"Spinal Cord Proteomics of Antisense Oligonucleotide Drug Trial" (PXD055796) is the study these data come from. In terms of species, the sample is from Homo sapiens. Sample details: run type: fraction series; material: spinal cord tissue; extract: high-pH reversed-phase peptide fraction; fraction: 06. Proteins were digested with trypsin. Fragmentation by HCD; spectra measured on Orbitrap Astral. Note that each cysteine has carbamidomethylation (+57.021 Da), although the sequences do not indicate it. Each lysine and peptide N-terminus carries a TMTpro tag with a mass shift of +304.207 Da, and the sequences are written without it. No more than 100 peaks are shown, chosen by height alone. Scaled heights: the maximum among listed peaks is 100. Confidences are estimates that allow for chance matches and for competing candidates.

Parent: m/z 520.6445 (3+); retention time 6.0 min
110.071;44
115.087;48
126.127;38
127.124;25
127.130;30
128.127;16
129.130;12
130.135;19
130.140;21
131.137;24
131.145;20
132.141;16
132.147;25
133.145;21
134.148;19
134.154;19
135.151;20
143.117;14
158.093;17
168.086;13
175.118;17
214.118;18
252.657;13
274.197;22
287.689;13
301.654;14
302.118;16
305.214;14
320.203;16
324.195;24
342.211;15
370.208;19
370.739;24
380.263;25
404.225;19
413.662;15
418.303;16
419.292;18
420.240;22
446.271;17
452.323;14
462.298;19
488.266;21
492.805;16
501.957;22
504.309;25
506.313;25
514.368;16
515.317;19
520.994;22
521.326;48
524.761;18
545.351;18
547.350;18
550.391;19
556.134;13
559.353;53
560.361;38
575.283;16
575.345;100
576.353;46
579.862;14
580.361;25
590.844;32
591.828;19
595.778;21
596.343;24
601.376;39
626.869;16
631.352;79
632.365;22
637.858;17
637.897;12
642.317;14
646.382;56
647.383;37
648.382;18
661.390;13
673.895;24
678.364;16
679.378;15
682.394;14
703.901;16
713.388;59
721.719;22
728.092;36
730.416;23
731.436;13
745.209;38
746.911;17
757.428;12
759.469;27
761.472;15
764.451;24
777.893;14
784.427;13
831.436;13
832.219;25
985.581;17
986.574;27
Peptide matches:
1. AQAALAVNISAAR	0.99
Modifications: only the fixed ones; Chemical formula: C61[13C]7H119N19[15N]2O20; Precursor mass error: +0.1 ppm; Bond coverage: 8 of 12; Organism: Homo sapiens; Neutral mass: 1558.912 Da; Stretches of unproven order: A1-Q2, N8-I9, S10-A12
Peak identities: 175.118 is y1 +R, 404.225 is y4 +SAA, 631.352 is y6 +NI, 730.416 is y7 +V, 985.581 is y10 +ALA, 504.309 is b2 +AQ, 575.345 is b3 +A, 646.382 is b4 +A, 759.469 is b5 +L, 158.093 is y1-NH3, 713.388 is y7-NH3, 784.427 is y8-NH3, 547.350 is a3, 305.214 is intact tag, 126.127 is reporter, 127.124 is reporter, 127.130 is reporter, 128.127 is reporter, 129.130 is reporter, 130.135 is reporter, 130.140 is reporter, 131.137 is reporter, 131.145 is reporter, 132.141 is reporter, 132.147 is reporter, 133.145 is reporter, 134.148 is reporter, 134.154 is reporter, 135.151 is reporter, 576.353 is b3+i, 647.383 is b4+i, 648.382 is b4+2i